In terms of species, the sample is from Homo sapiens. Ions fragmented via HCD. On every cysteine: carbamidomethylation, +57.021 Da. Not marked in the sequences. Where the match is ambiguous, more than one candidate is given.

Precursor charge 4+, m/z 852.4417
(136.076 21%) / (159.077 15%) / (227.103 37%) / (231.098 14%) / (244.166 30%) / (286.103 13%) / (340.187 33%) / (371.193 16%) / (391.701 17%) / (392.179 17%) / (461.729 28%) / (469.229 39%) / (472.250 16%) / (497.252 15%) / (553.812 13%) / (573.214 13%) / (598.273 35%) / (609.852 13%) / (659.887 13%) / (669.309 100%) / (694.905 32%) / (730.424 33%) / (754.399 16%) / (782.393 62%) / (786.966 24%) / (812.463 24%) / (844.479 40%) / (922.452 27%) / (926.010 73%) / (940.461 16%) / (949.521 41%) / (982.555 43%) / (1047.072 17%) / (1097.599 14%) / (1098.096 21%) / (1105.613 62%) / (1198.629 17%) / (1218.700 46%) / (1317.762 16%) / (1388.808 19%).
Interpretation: PELEEALASASDTELYDLAAVLGVHNLLNNPK
Conf.: 99%
PTMs: none; Formula: C150H240N38O52; Calculated monoisotopic mass: 3405.7304 Da; Error: +2.1 ppm; Matched intensity: 90%; Taxon: Homo sapiens; Neutral mass: 3405.738 Da; Order not shown by the fragments: P1-E2, A8-S9, S11-D12, G23-V24, N26-L28, P31-K32
Identified fragments: 136.076 is immonium Y; 159.077 is internal-AS; 227.103 is b2; 231.098 is internal-TE; 244.166 is y2; 340.187 is b3; 371.193 is internal-DLAA; 392.179 is internal-LYD; 469.229 is b4; 472.250 is y4; 598.273 is b5; 609.852 is y11(2+); 669.309 is b6; 694.905 is y13(2+); 730.424 is y14(2+); 754.399 is a7; 782.393 is b7; 786.966 is y15(2+); 812.463 is y7; 844.479 is y16(2+); 922.452 is b9-18; 926.010 is y17(2+); 940.461 is b9; 949.521 is y8; 982.555 is y18(2+); 1047.072 is y19(2+); 1097.599 is y20(2+); 1098.096 is y20(2+)+i; 1105.613 is y10; 1198.629 is y22(2+); 1218.700 is y11; 1317.762 is y12; 1388.808 is y13